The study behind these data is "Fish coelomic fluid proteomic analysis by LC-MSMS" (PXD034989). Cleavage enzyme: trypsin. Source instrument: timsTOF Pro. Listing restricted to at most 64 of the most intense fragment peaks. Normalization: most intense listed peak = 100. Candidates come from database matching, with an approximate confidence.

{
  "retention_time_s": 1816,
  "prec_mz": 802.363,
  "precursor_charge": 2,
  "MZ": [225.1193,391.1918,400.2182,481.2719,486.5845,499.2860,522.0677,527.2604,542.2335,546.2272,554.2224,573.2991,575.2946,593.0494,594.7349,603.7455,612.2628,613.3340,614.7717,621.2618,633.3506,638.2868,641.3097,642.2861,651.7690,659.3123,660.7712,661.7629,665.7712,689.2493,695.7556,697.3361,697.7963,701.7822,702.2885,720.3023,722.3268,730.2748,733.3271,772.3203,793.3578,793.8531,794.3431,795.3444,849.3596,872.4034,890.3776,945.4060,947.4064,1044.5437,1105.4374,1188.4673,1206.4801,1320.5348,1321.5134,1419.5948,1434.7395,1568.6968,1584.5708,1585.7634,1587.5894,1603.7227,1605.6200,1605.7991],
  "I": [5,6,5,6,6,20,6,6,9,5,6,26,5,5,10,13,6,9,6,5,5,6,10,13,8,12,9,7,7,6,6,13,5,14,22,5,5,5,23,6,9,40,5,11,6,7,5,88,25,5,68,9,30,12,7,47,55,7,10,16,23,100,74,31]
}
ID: AIVNTC(cam)PDC(cam)PTAER
Certainty: 99%
Competing matches: none
Mods: carbamidomethylation on C6 and carbamidomethylation on C9
Elemental formula: C64H106N20O24S2
Intensity explained: 56%
Bond coverage: 7 of 13
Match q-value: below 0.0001
Measured neutral mass: 1602.711 Da
Fragment annotation: {"p": 1603.7227, "y8": 945.4060, "y9": 1105.4374, "y12": 1419.5948, "p-NH3(2+)": 793.8531, "y10": 1206.4801, "y5": 573.2991, "y6": 733.3271, "y12-NH3(2+) M+1": 702.2885, "b5": 499.2860, "y12-NH3(2+)": 701.7822, "y10(2+)": 603.7455, "b6-NH3": 642.2861, "y11": 1320.5348, "b6": 659.3123, "y10-H2O(2+)": 594.7349, "b6-H2O": 641.3097, "p-H2O(2+)": 793.3578, "y10-H2O": 1188.4673, "y11(2+)": 660.7712, "b5-H2O": 481.2719}